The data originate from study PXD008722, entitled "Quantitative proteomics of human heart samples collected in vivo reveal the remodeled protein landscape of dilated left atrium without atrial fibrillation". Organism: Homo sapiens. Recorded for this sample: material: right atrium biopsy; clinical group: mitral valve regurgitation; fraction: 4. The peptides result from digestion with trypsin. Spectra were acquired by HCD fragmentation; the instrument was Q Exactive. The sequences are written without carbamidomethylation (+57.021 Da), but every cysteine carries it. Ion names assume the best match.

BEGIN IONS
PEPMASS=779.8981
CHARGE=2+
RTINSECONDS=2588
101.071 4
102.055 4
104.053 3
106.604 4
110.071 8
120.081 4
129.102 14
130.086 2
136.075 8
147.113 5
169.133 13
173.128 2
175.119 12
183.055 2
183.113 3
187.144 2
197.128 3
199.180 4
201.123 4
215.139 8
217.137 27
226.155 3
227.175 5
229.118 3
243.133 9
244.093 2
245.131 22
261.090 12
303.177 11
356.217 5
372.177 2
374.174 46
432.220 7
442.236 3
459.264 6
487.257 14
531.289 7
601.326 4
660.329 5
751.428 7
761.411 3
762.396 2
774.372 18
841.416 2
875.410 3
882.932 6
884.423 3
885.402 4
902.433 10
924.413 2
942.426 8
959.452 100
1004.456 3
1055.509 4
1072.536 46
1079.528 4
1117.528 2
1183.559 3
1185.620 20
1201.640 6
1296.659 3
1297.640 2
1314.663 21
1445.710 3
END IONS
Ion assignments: {"175.119": "y1", "303.177": "y2", "432.220": "y3", "531.289": "y4", "660.329": "y5", "774.372": "y6", "902.433": "y7", "959.452": "y8", "1072.536": "y9", "1185.620": "y10", "1314.663": "y11", "1445.710": "y12", "245.131": "b2", "374.174": "b3", "487.257": "b4", "884.423": "y7-H2O", "885.402": "y7-NH3", "942.426": "y8-NH3", "1055.509": "y9-NH3", "1296.659": "y11-H2O", "1297.640": "y11-NH3", "217.137": "a2", "459.264": "a4", "199.180": "internal LL-CO", "201.123": "internal EV-CO", "215.139": "internal EL-CO", "227.175": "internal LL", "229.118": "internal EV", "243.133": "internal EL", "244.093": "internal NE", "261.090": "internal ME", "356.217": "internal ELL", "101.071": "imm Q", "102.055": "imm E", "104.053": "imm M"}
Best candidate: IMELLGQNEVEQR
Conf.: 99%
Close rivals: n/a
PTMs: none; Elemental formula: C65H111N19O23S; Mass error: -0.3 ppm; Share of listed intensity explained: 78%; Bond coverage: 12 of 12; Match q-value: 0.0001; Neutral mass: 1557.782 Da